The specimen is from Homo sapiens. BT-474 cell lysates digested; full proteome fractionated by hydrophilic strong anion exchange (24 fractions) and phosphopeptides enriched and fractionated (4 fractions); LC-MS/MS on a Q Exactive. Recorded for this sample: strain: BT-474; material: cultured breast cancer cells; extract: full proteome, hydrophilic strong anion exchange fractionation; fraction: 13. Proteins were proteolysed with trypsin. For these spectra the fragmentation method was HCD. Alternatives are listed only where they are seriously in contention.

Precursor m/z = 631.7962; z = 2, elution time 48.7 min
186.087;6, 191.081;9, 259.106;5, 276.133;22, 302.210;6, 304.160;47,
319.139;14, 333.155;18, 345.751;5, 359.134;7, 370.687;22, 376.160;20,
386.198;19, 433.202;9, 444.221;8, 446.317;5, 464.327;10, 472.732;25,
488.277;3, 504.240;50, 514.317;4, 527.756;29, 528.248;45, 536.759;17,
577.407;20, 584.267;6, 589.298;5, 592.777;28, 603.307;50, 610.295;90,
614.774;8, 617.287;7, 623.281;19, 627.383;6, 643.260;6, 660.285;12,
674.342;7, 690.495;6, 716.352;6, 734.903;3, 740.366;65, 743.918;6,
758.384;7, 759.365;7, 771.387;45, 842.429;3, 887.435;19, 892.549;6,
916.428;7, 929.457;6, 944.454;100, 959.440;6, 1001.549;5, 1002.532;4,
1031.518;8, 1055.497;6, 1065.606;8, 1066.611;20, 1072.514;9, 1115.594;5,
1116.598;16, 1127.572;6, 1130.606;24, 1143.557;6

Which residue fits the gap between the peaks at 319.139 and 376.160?
Peak-to-peak difference 57.021; matches glycine (G), residue mass 57.021.

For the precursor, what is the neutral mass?
The calculation (m/z − 1.00728) × 2 returns 1261.578 Da.

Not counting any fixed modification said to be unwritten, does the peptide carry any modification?
Yes. Modification list: carbamylation on the N-terminus.

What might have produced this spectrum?
[Carbamyl]-FQGFHVAEER (confident, 99%)

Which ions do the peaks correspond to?
- y8, 944.454
- y6, 740.366
- y4, 504.240
- y5, 603.307
- y2, 304.160
- y9-NH3²⁺, 528.248
- y9-H2O²⁺, 527.756
- y8²⁺, 472.732
- y6²⁺, 370.687
- b3, 376.160
- y7, 887.435
- precursor-NH3²⁺, 623.281
- QGF internal, 333.155
- y9²⁺, 536.759
- b2, 319.139
- b5, 660.285
- y9, 1072.514
- y3, 433.202
- b1, 191.081
- y7²⁺, 444.221
- b3-NH3, 359.134
- b8, 959.440
- QG internal, 186.087
- b5-NH3, 643.260

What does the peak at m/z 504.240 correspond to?
m/z: 504.240 | Ion: y4 | Description: the last 4 residues (AEER), charge 1+

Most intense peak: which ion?
m/z 944.454 is y8: the last 8 residues (GFHVAEER), charge 1+.